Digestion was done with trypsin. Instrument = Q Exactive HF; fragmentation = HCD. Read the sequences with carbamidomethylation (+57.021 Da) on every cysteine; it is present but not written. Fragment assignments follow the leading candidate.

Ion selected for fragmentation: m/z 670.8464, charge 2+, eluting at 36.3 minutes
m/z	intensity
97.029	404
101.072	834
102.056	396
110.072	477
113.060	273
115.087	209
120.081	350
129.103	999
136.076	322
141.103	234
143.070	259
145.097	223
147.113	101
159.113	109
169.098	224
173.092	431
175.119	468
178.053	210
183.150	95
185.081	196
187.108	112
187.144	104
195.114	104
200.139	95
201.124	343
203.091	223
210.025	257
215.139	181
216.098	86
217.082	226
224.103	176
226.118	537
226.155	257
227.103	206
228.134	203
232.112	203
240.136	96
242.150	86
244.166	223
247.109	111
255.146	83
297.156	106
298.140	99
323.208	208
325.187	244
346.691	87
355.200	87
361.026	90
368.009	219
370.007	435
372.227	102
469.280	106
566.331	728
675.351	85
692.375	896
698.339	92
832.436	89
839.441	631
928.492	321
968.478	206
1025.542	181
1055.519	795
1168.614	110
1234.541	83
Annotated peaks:
m/z 102.06: immonium E
m/z 120.08: immonium F
m/z 136.08: immonium Y
m/z 145.10: a(2)
m/z 173.09: b(2)
m/z 175.12: y(1)
m/z 346.69: y(5)^2
m/z 355.20: b(4)-H2O
m/z 675.35: y(5)-NH3
m/z 692.38: y(5)
m/z 839.44: y(6)
m/z 968.48: y(7)
m/z 1055.52: y(8)
Peptide: TAISEFPEYKR
Assignment confidence: near certain
Other possibilities: none in contention
PTMs: none
Elemental formula: C61H93N15O19
Error: +0.8 ppm
Bonds covered: 6 of 10
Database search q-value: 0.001